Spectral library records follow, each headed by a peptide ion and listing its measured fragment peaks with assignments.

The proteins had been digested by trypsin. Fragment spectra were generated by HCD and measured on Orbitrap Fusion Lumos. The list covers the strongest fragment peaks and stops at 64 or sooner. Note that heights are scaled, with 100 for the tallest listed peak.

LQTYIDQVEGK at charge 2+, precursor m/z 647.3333
  120.080	5
  129.101	8 "y1-18"
  131.117	26
  136.075	12 "Imm-Y"
  147.112	6 "y1"
  149.696	8
  175.118	6
  183.148	6
  204.133	21 "y2"
  207.078	7
  208.095	5
  213.085	7
  225.122	25 "b2-17"
  235.073	5
  235.106	19
  237.122	13 "internal-TY-28"
  240.096	5
  242.148	53 "b2"
  244.091	8 "internal-DQ"
  263.101	13
  265.117	9 "internal-TY"
  277.153	7 "internal-YI"
  315.165	10 "y3-18"
  326.169	6 "b3-17"
  333.175	18 "y3"
  343.159	8 "internal-DQV"
  343.196	15 "b3"
  357.175	7 "internal-IDQ"
  368.191	6
  385.732	5
  404.224	13
  432.243	14 "y4"
  466.251	15
  472.201	7 "internal-DQVE"
  488.247	5 "b4-18"
  493.229	6 "internal-TYID"
  493.272	5
  510.264	5
  517.306	5
  517.761	6 "y9-18^2+"
  543.275	6 "y5-17"
  560.300	22 "y5"
  572.783	8
  581.789	11 "y10-18^2+"
  582.289	11 "y10-18^2+ 13C"
  586.242	5
  588.342	6
  603.272	6
  621.284	6
  626.292	7
  629.814	8
  675.326	38 "y6"
  702.341	7
  720.351	6
  763.407	11
  788.409	42 "y7"
  834.441	8
  849.392	6
  931.494	27
  951.470	41 "y8"
  972.478	5
  1032.539	5
  1052.518	100 "y9"
  1163.552	14 "y10-17"
Probability: 99%

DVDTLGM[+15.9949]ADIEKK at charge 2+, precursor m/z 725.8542
  129.101	7 "y1-18"
  130.085	4 "y1-17"
  147.112	5 "y1"
  187.107	79 "a2"
  187.143	8
  189.086	5 "internal-DT-28"
  198.086	4
  199.070	3 "internal-DT-18"
  215.101	35 "b2"
  217.081	19 "internal-DT"
  240.133	5 "internal-EK-18"
  258.144	4 "internal-EK"
  275.206	20 "y2"
  283.164	3
  287.170	6
  312.154	7
  315.165	3
  316.149	3 "internal-VDT"
  330.128	27 "b3"
  344.143	3
  386.154	3
  386.238	7 "y3-18"
  391.127	6 "internal-GM[+15.9949]AD"
  404.249	11 "y3"
  413.165	36 "b4-18"
  431.175	44 "b4"
  454.229	5 "y8^2+"
  478.772	4 "y9-64^2+"
  498.253	6
  504.210	6
  510.771	9 "y9^2+"
  517.332	17 "y4"
  526.249	12 "b5-18"
  529.296	3 "y10-64^2+"
  544.260	4 "b5"
  561.295	13 "y10^2+"
  569.253	4
  584.385	13
  586.808	9 "y11-64^2+"
  601.282	3 "b6"
  609.803	5 "y11-18^2+"
  618.808	19 "y11^2+"
  632.358	9 "y5"
  633.252	6
  684.851	3
  693.856	9 "prec-64^2+"
  703.395	19 "y6"
  716.850	5 "prec-18^2+"
  786.432	8 "y7-64"
  825.443	4
  843.452	67 "y8-64"
  850.429	11 "y7"
  889.439	6 "y8-18"
  907.450	100 "y8"
  956.536	22 "y9-64"
  972.506	10
  1020.534	31 "y9"
  1057.583	12 "y10-64"
  1121.581	16 "y10"
  1135.568	11
  1154.598	4
  1172.610	19 "y11-64"
  1218.597	4 "y11-18"
  1236.607	26 "y11"
Probability: 99%